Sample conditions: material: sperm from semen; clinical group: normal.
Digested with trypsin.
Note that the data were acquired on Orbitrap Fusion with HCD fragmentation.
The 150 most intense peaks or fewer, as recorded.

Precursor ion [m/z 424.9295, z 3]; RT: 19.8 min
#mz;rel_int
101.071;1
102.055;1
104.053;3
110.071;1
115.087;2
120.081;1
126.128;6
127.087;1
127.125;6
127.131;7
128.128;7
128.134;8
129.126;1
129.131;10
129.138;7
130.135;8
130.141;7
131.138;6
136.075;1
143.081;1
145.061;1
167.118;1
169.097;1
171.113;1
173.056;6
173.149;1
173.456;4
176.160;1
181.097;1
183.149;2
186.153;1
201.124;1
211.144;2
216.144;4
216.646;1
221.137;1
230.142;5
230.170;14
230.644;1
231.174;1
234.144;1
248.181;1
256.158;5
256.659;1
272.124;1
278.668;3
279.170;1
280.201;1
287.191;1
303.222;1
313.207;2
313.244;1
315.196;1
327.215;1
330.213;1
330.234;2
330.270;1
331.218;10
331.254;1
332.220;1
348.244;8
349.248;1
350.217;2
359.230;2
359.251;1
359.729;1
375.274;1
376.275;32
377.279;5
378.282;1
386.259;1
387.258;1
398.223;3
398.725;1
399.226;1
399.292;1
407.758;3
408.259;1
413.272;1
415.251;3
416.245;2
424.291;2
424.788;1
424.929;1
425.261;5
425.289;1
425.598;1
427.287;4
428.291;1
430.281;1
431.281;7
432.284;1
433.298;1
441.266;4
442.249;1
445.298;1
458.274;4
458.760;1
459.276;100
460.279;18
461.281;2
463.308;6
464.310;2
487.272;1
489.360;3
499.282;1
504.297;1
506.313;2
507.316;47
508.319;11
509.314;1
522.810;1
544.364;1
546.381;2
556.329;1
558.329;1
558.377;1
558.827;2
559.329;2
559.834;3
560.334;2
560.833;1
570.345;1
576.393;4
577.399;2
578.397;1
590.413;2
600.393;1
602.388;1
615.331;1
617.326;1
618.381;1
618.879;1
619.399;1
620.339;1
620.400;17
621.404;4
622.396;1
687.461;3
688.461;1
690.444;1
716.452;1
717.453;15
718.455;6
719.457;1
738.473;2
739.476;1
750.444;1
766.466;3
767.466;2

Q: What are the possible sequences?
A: [+229.1629]-TQPPLMK[+229.1629] 99%

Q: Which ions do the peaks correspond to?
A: 376.28 [y1+]; 507.32 [y2+]; 620.40 [y3+]; 717.45 [y4+]; 359.23 [y4++]; 407.76 [y5++]; 331.22 [b1+]; 459.28 [b2+]; 556.33 [b3+]; 766.47 [b5+]; 359.25 [y1-NH3+]; 602.39 [y3-H2O+]; 441.27 [b2-H2O+]; 442.25 [b2-NH3+]; 303.22 [a1+]; 431.28 [a2+]; 738.47 [a5+]; 424.93 [precursor+++]; 183.15 [internal PL-CO]; 211.14 [internal PL]; 101.07 [imm Q]; 104.05 [imm M]; 230.17 [tag ion]; 126.13 [reporter]; 127.13 [reporter]; 127.13 [reporter]; 128.13 [reporter]; 128.13 [reporter]; 129.13 [reporter]; 129.13 [reporter]; 129.14 [reporter]; 130.14 [reporter]; 130.14 [reporter]; 131.14 [reporter]; 231.17 [tag ion iso1]; 332.22 [b1+ iso1]; 359.73 [y4++ iso1]; 377.28 [y1+ iso1]; 378.28 [y1+ iso2]; 408.26 [y5++ iso1]; 432.28 [a2+ iso1]; 460.28 [b2+ iso1]; 461.28 [b2+ iso2]; 508.32 [y2+ iso1]; 621.40 [y3+ iso1]; 718.46 [y4+ iso1]; 719.46 [y4+ iso2]; 739.48 [a5+ iso1]; 767.47 [b5+ iso1]

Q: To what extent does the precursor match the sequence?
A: Against the calculated m/z of 424.9299, the error is -0.8 ppm.